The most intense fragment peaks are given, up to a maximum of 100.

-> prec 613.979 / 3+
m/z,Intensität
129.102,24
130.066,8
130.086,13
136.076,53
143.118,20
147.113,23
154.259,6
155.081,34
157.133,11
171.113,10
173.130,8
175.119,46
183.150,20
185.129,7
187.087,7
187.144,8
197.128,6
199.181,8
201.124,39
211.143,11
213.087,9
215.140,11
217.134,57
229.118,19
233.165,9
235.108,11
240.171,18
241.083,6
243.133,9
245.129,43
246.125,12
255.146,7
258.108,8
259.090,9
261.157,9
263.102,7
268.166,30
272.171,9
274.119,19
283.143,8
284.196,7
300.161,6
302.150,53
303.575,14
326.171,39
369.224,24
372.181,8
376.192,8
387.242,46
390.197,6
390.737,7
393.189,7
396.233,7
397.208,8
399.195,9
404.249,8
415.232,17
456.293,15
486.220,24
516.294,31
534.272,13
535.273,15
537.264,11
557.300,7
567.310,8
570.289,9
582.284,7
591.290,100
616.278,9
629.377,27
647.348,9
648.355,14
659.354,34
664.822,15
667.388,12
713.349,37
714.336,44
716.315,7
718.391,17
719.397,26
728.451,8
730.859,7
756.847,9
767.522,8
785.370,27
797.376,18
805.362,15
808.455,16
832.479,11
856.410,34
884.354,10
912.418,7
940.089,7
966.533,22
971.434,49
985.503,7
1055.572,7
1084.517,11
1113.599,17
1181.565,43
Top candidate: FPGIPFPLDAAVEC(pam)HR (confidence 99%)
Chemical formula: C85H126N22O22S | Calculated monoisotopic mass: 1838.9138 Da | Cleavages seen: 12 of 15 | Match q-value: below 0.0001 | Protein: Hemopexin (HPX, Q3SZV7) | Location: 137-152 | Order taken from the database: F1-P2, V12-E13, C14-H15
Labelled peaks: 591.290 is y10++; 217.134 is a2; 302.150 is b3; 971.434 is y8; 175.119 is y1; 714.336 is y5; 1181.565 is y10; 245.129 is b2; 326.171 is int PLD; 713.349 is y12++; 659.354 is b6; 856.410 is y7; 268.166 is int PGI; 785.370 is y6; 486.220 is y3; 415.232 is b4; 664.822 is y11++; 1084.517 is y9; 570.289 is int PFPLD; 567.310 is int PLDAAV; 258.108 is int DAA; 397.208 is int PLDA; 582.284 is y10-H2O++; 393.189 is y6++
Further peaks fit a co-eluting peptide: SVRPGVAIADFVIFPPR (3+, m/z 614.35): 272.171 is y2; 369.224 is y3; 516.294 is y4; 629.377 is y5; 667.388 is b7; 966.533 is b10; 1113.599 is b11

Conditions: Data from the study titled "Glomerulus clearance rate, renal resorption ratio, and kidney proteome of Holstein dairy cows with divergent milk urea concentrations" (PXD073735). Sample origin: Bos taurus. For digestion, trypsin was used. Instrument for these spectra: Q Exactive HF.